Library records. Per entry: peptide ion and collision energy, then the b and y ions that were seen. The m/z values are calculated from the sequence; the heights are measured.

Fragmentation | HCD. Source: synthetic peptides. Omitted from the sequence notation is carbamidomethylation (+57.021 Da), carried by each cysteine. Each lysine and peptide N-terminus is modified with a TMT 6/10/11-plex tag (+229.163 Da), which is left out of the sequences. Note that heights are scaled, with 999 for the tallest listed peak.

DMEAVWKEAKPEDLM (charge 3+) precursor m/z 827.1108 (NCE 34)
  150.058,61 <y_1>
  263.142,30 <y_2>
  345.197,999 <b_1>
  476.238,242 <b_2>
  604.265,318 <y_5>
  605.280,635 <b_3>
  659.865,303 <b_7++>
  676.317,635 <b_4>
  724.386,363 <b_8++>
  759.905,257 <b_9++>
  775.386,575 <b_5>
  852.973,121 <y_10++>
  902.508,45 <y_11++>
  938.026,91 <y_12++>
  938.534,227 <b_10++>
  1002.547,30 <y_13++>
  1032.560,303 <y_7>
  1051.582,15 <b_12++>
  1068.068,45 <y_14++>
  1161.602,530 <y_8>
  1318.723,15 <b_7>
  1447.766,30 <b_8>
  1518.803,45 <b_9>

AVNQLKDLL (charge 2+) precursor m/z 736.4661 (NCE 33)
  301.207,190 <b_1>
  400.276,140 <b_2>
  514.319,60 <b_3>
  556.863,130 <b_6++>
  614.377,999 <b_7++>
  642.377,80 <b_4>
  670.919,310 <b_8++>
  717.471,80 <y_4>
  755.461,70 <b_5>
  830.555,60 <y_5>
  958.613,40 <y_6>
  1072.656,120 <y_7>
  1171.725,70 <y_8>

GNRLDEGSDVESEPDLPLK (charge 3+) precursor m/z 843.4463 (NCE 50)
  279.172,170 <b_3++>
  287.192,130 <b_1>
  293.710,30 <y_3++>
  335.714,20 <b_4++>
  376.276,999 <y_1>
  393.227,519 <b_5++>
  401.235,140 <b_2>
  457.748,80 <b_6++>
  486.259,30 <b_7++>
  489.360,450 <y_2>
  529.775,80 <b_8++>
  557.336,120 <b_3>
  586.413,709 <y_3>
  587.289,899 <b_9++>
  636.823,30 <b_10++>
  670.420,40 <b_4>
  699.497,100 <y_4>
  701.344,50 <b_11++>
  785.447,240 <b_5>
  814.524,20 <y_5>
  872.446,20 <y_14++>
  911.576,20 <y_6>
  914.489,40 <b_6>
  971.511,30 <b_7>
  1058.543,30 <b_8>
  1173.570,240 <b_9>
  1272.638,10 <b_10>
  1401.681,10 <b_11>